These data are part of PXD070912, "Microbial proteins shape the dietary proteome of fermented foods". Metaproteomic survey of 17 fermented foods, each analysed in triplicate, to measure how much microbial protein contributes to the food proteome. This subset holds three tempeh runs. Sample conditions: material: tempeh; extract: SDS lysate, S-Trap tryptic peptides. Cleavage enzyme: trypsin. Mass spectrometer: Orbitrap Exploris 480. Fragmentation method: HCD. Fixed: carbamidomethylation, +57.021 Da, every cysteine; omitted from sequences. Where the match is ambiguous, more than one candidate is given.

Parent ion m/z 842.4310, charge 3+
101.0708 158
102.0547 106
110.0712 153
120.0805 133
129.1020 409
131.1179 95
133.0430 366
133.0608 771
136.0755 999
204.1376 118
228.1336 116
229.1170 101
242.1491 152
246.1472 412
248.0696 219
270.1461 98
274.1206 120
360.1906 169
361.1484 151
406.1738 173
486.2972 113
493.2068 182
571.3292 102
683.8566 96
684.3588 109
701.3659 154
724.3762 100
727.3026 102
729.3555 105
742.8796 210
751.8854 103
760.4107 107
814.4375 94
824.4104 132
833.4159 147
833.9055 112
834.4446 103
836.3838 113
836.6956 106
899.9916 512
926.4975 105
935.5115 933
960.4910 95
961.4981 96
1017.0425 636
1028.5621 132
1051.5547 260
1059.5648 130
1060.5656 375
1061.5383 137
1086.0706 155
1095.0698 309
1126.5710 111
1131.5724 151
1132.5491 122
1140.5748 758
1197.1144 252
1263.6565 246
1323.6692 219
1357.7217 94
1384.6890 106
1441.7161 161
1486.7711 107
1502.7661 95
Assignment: KKLDLTAEELSEEKALAYSCLN (0.99)
Chemical formula: C109H181N27O39S; Monoisotopic mass: 2524.2731 Da; Mass error: -0.8 ppm; Explained intensity: 63%; Bond coverage: 11 of 21; Observed mass: 2524.271 Da
Matched peaks: 136.0755 = Y immonium; 935.5115 = b17^2+; 133.0608 = y1; 1140.5748 = b20^2+; 1017.0425 = b18^2+; 899.9916 = b16^2+; 246.1472 = y2; 129.1020 = b2^2+; 1060.5656 = b19^2+; 133.0430 = C(cam) immonium; 1051.5547 = b19-18^2+; 1197.1144 = b21^2+; 248.0696 = int(SC); 493.2068 = y4; 406.1738 = y3; 1131.5724 = b20-18^2+; 1028.5621 = b9; 274.1206 = int(CL); 228.1336 = y2-18; 1486.7711 = b13; 102.0547 = E immonium; 926.4975 = b17-18^2+; 834.4446 = b15-18^2+; 727.3026 = y6; 571.3292 = b10^2+; 229.1170 = y2-17; 1357.7217 = b12